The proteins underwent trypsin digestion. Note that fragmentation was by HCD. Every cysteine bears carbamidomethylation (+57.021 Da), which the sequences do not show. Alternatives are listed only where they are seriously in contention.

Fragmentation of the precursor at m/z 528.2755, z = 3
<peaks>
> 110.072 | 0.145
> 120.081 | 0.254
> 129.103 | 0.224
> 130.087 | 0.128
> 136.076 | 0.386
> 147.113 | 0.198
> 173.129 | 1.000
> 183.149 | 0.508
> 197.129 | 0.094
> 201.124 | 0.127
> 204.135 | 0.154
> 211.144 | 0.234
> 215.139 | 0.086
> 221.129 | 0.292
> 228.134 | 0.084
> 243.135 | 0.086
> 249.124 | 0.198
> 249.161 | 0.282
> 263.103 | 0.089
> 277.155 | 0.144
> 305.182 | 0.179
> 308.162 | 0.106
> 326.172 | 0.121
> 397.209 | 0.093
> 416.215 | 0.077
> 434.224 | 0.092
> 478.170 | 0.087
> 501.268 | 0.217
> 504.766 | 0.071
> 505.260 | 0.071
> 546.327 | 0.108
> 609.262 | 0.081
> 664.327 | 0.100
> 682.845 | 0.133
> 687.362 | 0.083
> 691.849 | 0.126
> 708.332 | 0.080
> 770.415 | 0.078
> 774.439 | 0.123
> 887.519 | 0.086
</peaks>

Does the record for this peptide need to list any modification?
None.

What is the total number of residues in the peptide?
The peptide is 14 residues long.

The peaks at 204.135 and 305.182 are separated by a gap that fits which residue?
For a gap of 101.047, the match is threonine (T), with residue mass 101.048.

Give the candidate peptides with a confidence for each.
SIENDHLVQIETGK 99%

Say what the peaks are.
{"110.072": "H immonium", "129.103": "y1-H2O", "130.087": "y1-NH3", "147.113": "y1", "173.129": "a2", "201.124": "b2", "204.135": "y2", "305.182": "y3", "416.215": "y4-H2O", "434.224": "y4", "682.845": "y12-H2O^2", "691.849": "y12^2", "774.439": "y7", "887.519": "y8"}

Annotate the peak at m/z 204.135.
m/z 204.135 is due to y2, that is, the last 2 residues (GK), charge 1+.

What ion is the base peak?
The ion observed at m/z 173.129 is a2. It represents the first 2 residues (SI), charge 1+, minus CO.

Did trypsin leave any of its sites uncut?
No.